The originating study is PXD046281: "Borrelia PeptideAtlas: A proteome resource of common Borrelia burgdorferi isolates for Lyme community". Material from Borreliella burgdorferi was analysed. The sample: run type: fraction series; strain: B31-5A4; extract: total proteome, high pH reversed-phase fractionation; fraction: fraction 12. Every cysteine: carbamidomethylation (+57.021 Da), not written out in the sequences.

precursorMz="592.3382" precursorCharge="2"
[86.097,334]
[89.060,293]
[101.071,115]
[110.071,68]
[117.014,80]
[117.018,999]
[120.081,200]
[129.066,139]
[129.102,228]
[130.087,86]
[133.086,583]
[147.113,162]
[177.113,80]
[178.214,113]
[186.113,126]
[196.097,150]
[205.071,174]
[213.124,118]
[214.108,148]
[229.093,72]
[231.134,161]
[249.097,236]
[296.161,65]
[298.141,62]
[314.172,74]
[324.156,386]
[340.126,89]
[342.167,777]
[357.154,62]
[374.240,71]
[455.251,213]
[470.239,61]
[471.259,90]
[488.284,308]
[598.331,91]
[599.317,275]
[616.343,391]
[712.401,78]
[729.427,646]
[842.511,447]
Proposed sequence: unassigned